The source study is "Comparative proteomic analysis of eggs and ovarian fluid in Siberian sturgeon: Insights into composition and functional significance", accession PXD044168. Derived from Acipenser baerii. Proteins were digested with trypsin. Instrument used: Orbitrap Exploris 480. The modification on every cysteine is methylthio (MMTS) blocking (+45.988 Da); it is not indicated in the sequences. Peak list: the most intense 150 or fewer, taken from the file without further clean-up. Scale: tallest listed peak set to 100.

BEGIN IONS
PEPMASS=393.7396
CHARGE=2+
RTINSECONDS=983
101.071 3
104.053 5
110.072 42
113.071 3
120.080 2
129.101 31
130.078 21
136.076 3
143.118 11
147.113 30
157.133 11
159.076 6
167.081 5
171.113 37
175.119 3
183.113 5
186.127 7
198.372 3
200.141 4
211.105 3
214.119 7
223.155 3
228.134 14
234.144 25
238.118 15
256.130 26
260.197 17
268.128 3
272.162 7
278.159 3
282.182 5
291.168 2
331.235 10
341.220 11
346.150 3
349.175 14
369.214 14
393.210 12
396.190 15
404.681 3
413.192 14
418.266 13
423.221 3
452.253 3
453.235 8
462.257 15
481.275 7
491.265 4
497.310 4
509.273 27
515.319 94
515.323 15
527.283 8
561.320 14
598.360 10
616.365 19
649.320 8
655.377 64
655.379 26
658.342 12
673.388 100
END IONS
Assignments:
y1-H2O: 129.10
a2: 143.12
y1: 147.11
internal GT: 159.08
b2: 171.11
internal GTP-H2O: 238.12
internal GTP: 256.13
y2: 260.20
b3: 272.16
y3: 331.24
a4: 341.22
b4: 369.21
y4: 418.27
y5-H2O: 497.31
b6-H2O: 509.27
y5: 515.32
b6: 527.28
y6-H2O: 598.36
y6: 616.37
y7-H2O: 655.38
y7: 673.39
Leading candidate: IGTPSALK (prob. 99%)
Mods: none; Monoisotopic mass: 785.4647 Da; Precursor error: -0.1 ppm; Cleavages seen: 7 of 7; Neutral mass: 785.465 Da; Order taken from the database: none